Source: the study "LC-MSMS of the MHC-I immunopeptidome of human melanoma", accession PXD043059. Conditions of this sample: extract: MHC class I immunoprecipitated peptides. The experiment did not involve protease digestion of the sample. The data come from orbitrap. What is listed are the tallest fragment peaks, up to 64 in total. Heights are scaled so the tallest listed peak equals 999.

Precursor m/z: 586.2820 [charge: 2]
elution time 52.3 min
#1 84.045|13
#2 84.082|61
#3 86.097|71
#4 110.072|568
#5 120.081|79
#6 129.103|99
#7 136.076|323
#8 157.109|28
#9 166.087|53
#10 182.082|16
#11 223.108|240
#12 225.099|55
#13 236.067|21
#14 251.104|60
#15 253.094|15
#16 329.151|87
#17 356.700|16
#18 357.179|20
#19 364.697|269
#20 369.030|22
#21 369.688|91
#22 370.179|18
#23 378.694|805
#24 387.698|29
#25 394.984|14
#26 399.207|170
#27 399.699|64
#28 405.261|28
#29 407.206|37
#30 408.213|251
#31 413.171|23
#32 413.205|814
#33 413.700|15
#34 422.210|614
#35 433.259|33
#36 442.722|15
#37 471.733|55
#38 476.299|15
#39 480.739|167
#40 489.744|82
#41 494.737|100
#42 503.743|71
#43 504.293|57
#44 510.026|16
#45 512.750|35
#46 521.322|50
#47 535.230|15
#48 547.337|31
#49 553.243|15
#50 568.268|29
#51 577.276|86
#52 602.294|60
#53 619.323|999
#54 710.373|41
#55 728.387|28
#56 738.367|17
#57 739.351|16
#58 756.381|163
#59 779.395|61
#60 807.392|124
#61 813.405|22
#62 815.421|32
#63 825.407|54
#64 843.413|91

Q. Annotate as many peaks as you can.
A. 166.087: y1; 329.151: y2; 553.243: y4; 433.259: b3; 504.293: b4; 619.323: b5; 756.381: b6; 378.694: b6++; 843.413: b7; 422.210: b7++; 503.743: b8++; 535.230: y4-H2O; 602.294: b5-NH3; 738.367: b6-H2O; 739.351: b6-NH3; 369.688: b6-H2O++; 370.179: b6-NH3++; 825.407: b7-H2O; 413.205: b7-H2O++; 413.700: b7-NH3++; 494.737: b8-H2O++; 405.261: a3; 476.299: a4; 728.387: a6; 815.421: a7; 577.276: prec-H2O++; 223.108: int(SY-CO); 225.099: int(HS); 251.104: int(SY); 253.094: int(DH); 86.097: immonium L/I; 110.072: immonium H; 120.081: immonium F; 136.076: immonium Y

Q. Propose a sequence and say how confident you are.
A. RYIADHSYF
Probability: 99%

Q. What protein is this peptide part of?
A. FHF complex subunit HOOK-interacting protein 1B (FHIP1B, Q8N612), residues 249 to 257.

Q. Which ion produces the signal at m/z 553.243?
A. It is y4 at m/z 553.243: the last 4 residues (HSYF), charge 1+.

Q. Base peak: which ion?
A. Assignment for m/z 619.323: b5, i.e. the first 5 residues (RYIAD), charge 1+.

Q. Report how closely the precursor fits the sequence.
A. m/z (calc) = 586.2802; error = +3.1 ppm.